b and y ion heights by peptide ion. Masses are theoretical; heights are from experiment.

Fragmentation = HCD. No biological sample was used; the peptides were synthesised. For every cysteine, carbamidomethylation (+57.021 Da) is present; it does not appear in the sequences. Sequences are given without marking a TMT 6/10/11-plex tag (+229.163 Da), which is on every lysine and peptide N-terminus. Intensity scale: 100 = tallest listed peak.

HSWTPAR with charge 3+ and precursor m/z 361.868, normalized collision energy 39
172.108 : 14 "y3(2+)"; 175.119 : 99 "y1"; 184.118 : 28 "b1(2+)"; 227.634 : 7 "b2(2+)"; 246.156 : 25 "y2"; 343.209 : 100 "y3"; 367.229 : 83 "b1"; 444.257 : 32 "y4";
454.261 : 50 "b2"; 630.336 : 3 "y5"

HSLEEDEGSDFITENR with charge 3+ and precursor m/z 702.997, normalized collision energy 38
175.119 : 25 "y1"; 184.118 : 4 "b1(2+)"; 227.634 : 13 "b2(2+)"; 284.176 : 12 "b3(2+)"; 289.162 : 54 "y2"; 348.698 : 48 "b4(2+)"; 367.229 : 53 "b1"; 413.219 : 23 "b5(2+)";
418.204 : 17 "y3"; 454.261 : 84 "b2"; 470.732 : 67 "b6(2+)"; 519.252 : 100 "y4"; 535.254 : 13 "b7(2+)"; 563.764 : 10 "b8(2+)"; 567.345 : 52 "b3"; 607.280 : 2 "b9(2+)";
632.336 : 62 "y5"; 664.794 : 7 "b10(2+)"; 696.388 : 56 "b4"; 779.405 : 61 "y6"; 825.430 : 27 "b5"; 894.432 : 30 "y7"; 940.457 : 42 "b6"; 981.464 : 19 "y8";
1038.485 : 37 "y9"; 1069.500 : 9 "b7"; 1126.521 : 3 "b8"; 1167.528 : 9 "y10"; 1282.555 : 5 "y11"; 1328.580 : 6 "b10"

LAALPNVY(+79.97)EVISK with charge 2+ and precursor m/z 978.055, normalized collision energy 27
343.254 : 16 "b1"; 376.276 : 13 "y1"; 414.291 : 15 "b2"; 463.308 : 20 "y2"; 485.328 : 31 "b3"; 576.392 : 6 "y3"; 598.413 : 100 "b4"; 675.460 : 3 "y4";
679.352 : 5 "y9(2+)"; 735.894 : 4 "y10(2+)"; 809.508 : 2 "b6"; 908.577 : 5 "b7"; 1047.532 : 5 "y6"; 1146.601 : 3 "y7"; 1260.644 : 3 "y8"; 1280.649 : 3 "b9";
1357.697 : 65 "y9"; 1379.717 : 2 "b10"; 1470.781 : 10 "y10"; 1492.801 : 8 "b11"; 1541.818 : 5 "y11"; 1612.855 : 5 "y12"

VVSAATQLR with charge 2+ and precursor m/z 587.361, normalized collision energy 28
175.119 : 62 "y1"; 288.203 : 7 "y2"; 329.239 : 100 "b1"; 416.262 : 3 "y3"; 428.307 : 36 "b2"; 515.339 : 13 "b3"; 517.309 : 3 "y4"; 588.346 : 31 "y5";
657.413 : 28 "b5"; 659.383 : 8 "y6"; 746.416 : 32 "y7"; 758.461 : 16 "b6"; 845.484 : 57 "y8"; 886.520 : 19 "b7"; 999.604 : 16 "b8"

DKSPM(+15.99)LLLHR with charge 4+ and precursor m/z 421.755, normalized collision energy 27
156.593 : 3 "y2(2+)"; 175.119 : 13 "y1"; 213.135 : 6 "y3(2+)"; 269.677 : 7 "y4(2+)"; 312.178 : 24 "y2"; 326.219 : 2 "y5(2+)"; 345.197 : 33 "b1"; 351.731 : 7 "b2(2+)";
395.247 : 89 "b3(2+)"; 425.262 : 100 "y3"; 443.774 : 1 "b4(2+)"; 448.263 : 2 "y7(2+)"; 517.291 : 90 "b5(2+)"; 538.346 : 34 "y4"; 573.833 : 62 "b6(2+)"; 630.375 : 9 "b7(2+)";
651.430 : 16 "y5"; 686.917 : 1 "b8(2+)"

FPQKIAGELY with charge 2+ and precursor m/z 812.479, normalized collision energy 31
182.081 : 2 "y1"; 295.165 : 3 "y2"; 377.239 : 46 "b1"; 474.291 : 1 "b2"; 536.850 : 20 "b5(2+)"; 572.368 : 25 "b6(2+)"; 600.879 : 11 "b7(2+)"; 602.350 : 3 "b3";
624.363 : 10 "y9(2+)"; 665.400 : 100 "b8(2+)"; 721.942 : 58 "b9(2+)"; 959.608 : 3 "b4"; 1022.608 : 5 "y7"; 1072.692 : 3 "b5"; 1143.729 : 2 "b6"; 1150.667 : 2 "y8";
1200.750 : 1 "b7"; 1247.720 : 63 "y9"; 1329.793 : 3 "b8"